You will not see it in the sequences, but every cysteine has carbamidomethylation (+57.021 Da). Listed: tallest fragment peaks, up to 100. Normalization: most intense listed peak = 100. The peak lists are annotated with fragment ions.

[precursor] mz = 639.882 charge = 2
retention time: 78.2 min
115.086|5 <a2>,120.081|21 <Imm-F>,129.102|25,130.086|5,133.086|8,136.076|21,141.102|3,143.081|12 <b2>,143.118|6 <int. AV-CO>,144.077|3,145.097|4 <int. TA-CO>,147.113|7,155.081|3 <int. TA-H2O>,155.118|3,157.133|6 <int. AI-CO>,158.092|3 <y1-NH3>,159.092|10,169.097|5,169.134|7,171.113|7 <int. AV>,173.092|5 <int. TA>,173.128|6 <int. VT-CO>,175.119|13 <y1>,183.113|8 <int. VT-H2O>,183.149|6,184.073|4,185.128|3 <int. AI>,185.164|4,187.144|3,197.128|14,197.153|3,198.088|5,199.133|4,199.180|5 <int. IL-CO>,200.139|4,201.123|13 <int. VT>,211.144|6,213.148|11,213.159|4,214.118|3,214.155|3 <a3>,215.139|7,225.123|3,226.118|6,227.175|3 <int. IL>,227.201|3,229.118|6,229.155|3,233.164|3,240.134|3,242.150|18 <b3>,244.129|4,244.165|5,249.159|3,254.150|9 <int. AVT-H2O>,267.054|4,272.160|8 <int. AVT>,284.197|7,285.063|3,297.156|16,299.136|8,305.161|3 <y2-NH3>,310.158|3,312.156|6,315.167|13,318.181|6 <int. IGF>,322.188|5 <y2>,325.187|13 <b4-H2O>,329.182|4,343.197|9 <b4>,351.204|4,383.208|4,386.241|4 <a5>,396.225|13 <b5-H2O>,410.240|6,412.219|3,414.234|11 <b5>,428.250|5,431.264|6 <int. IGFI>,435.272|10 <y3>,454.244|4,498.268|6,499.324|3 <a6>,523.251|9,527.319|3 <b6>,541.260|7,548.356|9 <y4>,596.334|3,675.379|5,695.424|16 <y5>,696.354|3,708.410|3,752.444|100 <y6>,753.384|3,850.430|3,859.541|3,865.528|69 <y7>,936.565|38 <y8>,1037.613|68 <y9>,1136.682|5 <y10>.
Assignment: AAVTAIGFILFR
Match probability: 99%
Lower-ranked matches: nothing close
Backbone bonds with an ion: 10 of 11
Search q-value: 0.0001
Observed mass: 1277.749 Da
Stretches of unproven order: none

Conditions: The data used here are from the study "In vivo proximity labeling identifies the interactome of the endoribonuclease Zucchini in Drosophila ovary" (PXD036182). The sample comes from Drosophila melanogaster. Recorded for this sample: material: ovary; genotype: transgenic Zucchini-TurboID; treatment: bait: Zucchini-TurboID; extract: streptavidin-enriched biotinylated peptides. The proteins had been digested by trypsin. For these measurements the instrument was Orbitrap Eclipse and fragmentation was done by HCD.